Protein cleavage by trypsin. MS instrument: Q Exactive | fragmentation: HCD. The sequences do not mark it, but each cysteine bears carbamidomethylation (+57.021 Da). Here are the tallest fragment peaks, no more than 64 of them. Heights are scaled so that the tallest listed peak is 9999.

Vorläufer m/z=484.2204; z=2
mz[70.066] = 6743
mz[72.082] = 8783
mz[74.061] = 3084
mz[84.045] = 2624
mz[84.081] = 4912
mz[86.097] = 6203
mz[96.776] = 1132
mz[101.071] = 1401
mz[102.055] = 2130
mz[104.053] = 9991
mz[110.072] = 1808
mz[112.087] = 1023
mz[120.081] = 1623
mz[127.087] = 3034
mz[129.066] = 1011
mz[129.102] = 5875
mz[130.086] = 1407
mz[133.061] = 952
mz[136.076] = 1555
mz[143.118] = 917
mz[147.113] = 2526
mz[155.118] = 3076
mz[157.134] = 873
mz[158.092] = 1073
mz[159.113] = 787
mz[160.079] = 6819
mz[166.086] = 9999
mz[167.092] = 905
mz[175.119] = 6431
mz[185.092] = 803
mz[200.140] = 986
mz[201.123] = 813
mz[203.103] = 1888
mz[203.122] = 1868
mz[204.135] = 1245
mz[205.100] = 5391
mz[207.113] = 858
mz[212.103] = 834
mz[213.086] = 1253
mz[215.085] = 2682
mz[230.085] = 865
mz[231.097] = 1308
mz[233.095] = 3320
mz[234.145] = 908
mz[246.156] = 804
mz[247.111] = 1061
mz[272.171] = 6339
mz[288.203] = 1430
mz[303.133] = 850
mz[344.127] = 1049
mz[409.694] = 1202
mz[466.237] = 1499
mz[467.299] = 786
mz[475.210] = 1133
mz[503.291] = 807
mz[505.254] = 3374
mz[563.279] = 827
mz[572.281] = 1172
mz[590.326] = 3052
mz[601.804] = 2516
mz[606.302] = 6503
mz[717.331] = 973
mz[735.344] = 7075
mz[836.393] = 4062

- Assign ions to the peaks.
  74.06 -> imm T | 84.05 -> imm E-H2O | 86.10 -> imm L/I | 102.06 -> imm E | 104.05 -> imm M | 112.09 -> imm R-NH3 | 158.09 -> y1-NH3 | 175.12 -> y1 | 205.10 -> a2 | 215.09 -> b2-H2O | 233.10 -> b2 | 288.20 -> y2 | 344.13 -> b3-H2O | 409.69 -> y7-H2O²⁺ | 475.21 -> precursor-H2O²⁺ | 505.25 -> y4 | 606.30 -> y5 | 717.33 -> y6-H2O | 735.34 -> y6 | 836.39 -> y7

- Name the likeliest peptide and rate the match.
  MTETGCLR
Chance of being right: 0.99